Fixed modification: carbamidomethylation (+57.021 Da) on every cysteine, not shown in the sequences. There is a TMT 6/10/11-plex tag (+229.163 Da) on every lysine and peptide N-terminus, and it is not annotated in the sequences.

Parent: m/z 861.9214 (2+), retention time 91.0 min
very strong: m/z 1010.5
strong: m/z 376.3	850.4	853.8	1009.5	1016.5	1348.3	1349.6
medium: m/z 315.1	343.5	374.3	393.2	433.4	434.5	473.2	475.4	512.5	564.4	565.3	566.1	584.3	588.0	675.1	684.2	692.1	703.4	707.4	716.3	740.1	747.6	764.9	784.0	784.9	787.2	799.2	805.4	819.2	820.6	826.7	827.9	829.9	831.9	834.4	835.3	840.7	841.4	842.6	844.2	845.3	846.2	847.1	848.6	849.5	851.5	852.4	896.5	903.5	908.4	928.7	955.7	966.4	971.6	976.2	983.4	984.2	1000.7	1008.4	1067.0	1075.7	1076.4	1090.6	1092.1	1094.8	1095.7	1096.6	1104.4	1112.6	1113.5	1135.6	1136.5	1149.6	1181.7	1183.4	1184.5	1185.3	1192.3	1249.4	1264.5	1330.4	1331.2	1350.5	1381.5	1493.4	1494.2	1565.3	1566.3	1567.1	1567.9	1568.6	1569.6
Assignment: YFAEYLSMDAQR 99%
Modifications: only the fixed ones
Monoisotopic mass: 1721.8286 Da
Matched intensity: 17%
Cleavages seen: 7 of 11
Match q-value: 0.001
Fragment ions: {"y3": 374.3, "y6": 707.4, "y8": 983.4, "y9": 1112.6, "y10": 1183.4, "y11": 1330.4, "b1": 393.2, "b4": 740.1, "b5": 903.5, "b6": 1016.5, "b9": 1349.6, "y8-NH3": 966.4, "y8 13C": 984.2, "y10 13C": 1184.5, "b9 13C": 1350.5}

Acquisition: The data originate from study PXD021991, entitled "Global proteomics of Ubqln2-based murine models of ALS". Species listed for the study: Homo sapiens and Mus musculus. Sample conditions: material: hippocampus; tmt channels: Ubqln2 knockout and wild type littermates mixed; method: TMT10-plex SPS-MS3, Orbitrap Fusion; fraction: 1. Cleaved with trypsin. Fragmentation by CID. Expect fragment mass errors of up to 0.5 m/z.